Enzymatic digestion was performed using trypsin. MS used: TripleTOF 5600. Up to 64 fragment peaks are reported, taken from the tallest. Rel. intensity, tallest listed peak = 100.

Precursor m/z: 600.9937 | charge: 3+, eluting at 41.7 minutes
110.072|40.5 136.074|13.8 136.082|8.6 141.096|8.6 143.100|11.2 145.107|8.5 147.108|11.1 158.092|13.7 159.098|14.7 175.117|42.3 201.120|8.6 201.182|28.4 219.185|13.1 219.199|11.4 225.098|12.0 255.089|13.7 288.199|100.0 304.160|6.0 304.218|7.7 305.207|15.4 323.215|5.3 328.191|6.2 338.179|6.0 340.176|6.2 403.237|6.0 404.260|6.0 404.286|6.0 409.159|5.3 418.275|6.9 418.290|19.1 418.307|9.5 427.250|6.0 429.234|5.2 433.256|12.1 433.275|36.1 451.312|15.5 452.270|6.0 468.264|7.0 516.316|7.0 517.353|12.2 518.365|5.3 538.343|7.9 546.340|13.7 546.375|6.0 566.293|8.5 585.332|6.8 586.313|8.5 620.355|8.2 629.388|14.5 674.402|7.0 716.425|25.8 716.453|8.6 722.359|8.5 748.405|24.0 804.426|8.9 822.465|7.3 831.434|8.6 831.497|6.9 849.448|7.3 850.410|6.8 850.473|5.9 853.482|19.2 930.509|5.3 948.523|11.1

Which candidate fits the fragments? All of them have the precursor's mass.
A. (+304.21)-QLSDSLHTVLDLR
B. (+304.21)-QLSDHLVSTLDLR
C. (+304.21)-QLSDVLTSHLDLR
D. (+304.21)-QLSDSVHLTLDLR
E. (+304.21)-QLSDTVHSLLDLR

E fits best.

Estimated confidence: confident
Ions assigned:
288.20: y2
175.12: y1
110.07: H immonium
433.28: b1
716.43: y6
748.41: b4
853.48: y7
305.21: whole tag
629.39: y5
546.34: b2
158.09: y1-NH3
225.10: int HS
948.52: b6
831.43: b5-H2O
201.12: int LS
849.45: b5
468.26: y8-NH3++
516.32: y4
403.24: y3
427.25: y7++
338.18: int TVH
518.37: a2
930.51: b6-H2O
429.23: int SLLD